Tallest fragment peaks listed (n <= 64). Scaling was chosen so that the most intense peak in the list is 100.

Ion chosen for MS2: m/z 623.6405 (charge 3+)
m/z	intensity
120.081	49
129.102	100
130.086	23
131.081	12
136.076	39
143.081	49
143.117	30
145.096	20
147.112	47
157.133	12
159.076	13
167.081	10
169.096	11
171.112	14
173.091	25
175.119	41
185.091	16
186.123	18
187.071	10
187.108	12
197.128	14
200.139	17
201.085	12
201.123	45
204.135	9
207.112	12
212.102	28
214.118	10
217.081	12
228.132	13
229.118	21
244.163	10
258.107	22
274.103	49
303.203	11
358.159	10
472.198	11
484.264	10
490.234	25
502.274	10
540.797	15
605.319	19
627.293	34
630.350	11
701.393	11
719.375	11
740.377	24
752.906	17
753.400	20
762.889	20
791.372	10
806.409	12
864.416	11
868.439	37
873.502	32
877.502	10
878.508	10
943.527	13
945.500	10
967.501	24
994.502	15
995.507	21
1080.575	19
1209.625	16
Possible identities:
#1 AADSSDLELVQLHGNGSR, 0.99
Modifications: none
Elemental formula: C76H125N25O30
Mass error: -1.5 ppm
Matched intensity: 32%
Bonds covered: 12 of 17
Peak labels: 175.119 is y1, 490.234 is y5, 627.293 is y6, 740.377 is y7, 868.439 is y8, 967.501 is y9, 1080.575 is y10, 540.797 is y10++, 1209.625 is y11, 605.319 is y11++, 719.375 is y13++, 762.889 is y14++, 806.409 is y15++, 143.081 is b2, 258.107 is b3, 274.103 is int(ADS), 358.159 is int(DLE)

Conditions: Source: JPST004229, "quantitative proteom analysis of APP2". Sample from Arabidopsis thaliana. The study examines how Rubisco large subunit (RbcL) in Arabidopsis is processed at its N-terminus by chloroplast aminopeptidases (MetAP1C, AMPP2) and the acetyltransferase GNAT7. It asks how disrupting this pathway affects Rubisco assembly, stimulation and stability. This dataset is a quantitative proteome analysis related to AMPP2. Proteolytic enzyme: trypsin. Spectra were recorded on Orbitrap Exploris 480 using HCD fragmentation.